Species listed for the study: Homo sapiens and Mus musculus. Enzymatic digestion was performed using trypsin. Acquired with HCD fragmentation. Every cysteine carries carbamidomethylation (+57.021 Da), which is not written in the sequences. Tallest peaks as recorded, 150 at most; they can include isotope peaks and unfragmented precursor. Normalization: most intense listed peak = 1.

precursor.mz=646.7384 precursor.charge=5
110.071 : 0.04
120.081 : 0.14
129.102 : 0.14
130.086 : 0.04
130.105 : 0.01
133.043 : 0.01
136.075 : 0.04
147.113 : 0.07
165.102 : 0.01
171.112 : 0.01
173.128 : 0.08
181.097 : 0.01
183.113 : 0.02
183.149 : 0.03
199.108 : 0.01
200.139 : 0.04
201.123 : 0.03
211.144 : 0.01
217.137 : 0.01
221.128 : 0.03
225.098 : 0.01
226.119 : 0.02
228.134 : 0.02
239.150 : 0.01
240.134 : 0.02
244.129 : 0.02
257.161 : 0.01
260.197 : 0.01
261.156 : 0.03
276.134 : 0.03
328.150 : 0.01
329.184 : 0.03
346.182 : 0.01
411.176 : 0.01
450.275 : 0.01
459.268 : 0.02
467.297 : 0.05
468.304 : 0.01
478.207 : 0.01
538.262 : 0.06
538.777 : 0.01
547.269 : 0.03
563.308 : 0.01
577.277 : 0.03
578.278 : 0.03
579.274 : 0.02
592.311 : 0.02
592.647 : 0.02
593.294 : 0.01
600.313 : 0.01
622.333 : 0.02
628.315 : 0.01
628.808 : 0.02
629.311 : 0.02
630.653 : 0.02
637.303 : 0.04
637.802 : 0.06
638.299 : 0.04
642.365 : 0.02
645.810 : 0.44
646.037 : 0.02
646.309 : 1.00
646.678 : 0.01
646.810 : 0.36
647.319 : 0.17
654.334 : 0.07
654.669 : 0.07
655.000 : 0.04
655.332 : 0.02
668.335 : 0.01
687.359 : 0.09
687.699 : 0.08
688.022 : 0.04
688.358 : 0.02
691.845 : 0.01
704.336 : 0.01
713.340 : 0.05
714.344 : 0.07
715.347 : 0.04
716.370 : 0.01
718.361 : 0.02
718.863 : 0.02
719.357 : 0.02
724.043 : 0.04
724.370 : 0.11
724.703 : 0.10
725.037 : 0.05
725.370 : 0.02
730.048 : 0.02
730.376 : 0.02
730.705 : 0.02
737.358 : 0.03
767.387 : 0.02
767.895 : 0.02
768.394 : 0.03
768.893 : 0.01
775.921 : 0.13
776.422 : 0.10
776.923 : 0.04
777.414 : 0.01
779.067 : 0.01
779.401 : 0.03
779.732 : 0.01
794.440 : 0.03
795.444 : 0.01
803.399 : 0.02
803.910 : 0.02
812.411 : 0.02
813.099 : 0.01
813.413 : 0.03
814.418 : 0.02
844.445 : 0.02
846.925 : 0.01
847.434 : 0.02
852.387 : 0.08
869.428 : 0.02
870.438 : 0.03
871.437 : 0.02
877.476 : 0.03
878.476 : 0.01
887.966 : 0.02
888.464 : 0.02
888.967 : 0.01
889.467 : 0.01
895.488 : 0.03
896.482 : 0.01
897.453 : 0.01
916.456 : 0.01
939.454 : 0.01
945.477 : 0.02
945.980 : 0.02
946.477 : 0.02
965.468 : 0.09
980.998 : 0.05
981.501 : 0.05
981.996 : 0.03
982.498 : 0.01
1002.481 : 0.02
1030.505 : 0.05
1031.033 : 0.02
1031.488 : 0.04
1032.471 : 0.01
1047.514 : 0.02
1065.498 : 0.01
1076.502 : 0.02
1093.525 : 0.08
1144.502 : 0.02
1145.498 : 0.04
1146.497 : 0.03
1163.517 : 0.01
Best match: KQPIPTETFQVADSHPEVAQRVEPMGPLK
How sure: 90%
Alternative assignments: -
Chemical formula: C143H229N39O44S
Calculated mass: 3228.6601 Da
Error: -1.4 ppm
Species: Mus musculus
Fragment assignments:
110.07  immonium H
120.08  b2-H2O²⁺
129.10  y1-H2O
130.09  y1-NH3
130.11  y1-H2O isotope
147.11  y1
239.15  b2-H2O
240.13  b2-NH3
257.16  b2
260.20  y2
328.15  PTE internal
450.28  b4-NH3
467.30  b4
468.30  b4 isotope
563.31  y15³⁺
592.31  y16³⁺
592.65  y16³⁺ isotope
630.65  y17³⁺
642.37  y6
654.33  y18³⁺
654.67  y18³⁺ isotope
655.00  y18³⁺ 2nd isotope
655.33  y18³⁺ 3rd isotope
687.36  y19³⁺
687.70  y19³⁺ isotope
730.05  y20³⁺
730.38  y20³⁺ isotope
730.71  y20³⁺ 2nd isotope
775.92  y14²⁺
776.42  y14²⁺ isotope
776.92  y14²⁺ 2nd isotope
777.41  b7-NH3
779.07  y21³⁺
779.40  y21³⁺ isotope
779.73  y21³⁺ 2nd isotope
794.44  b7
795.44  b7 isotope
844.45  y15²⁺
877.48  b8-H2O
878.48  b8-H2O isotope
887.97  y16²⁺
888.46  y16²⁺ isotope
888.97  y16²⁺ 2nd isotope
889.47  y16²⁺ 3rd isotope
895.49  b8
945.48  y17²⁺
945.98  y17²⁺ isotope
946.48  y17²⁺ 2nd isotope
981.00  y18²⁺
981.50  y18²⁺ isotope
982.00  y18²⁺ 2nd isotope
982.50  y18²⁺ 3rd isotope
Probably co-isolated: RFFFDVGCNK (2+, m/z 645.31): y2 261.16, y4 478.21, y5 577.28, b5 713.34, b6 812.41, b7 869.43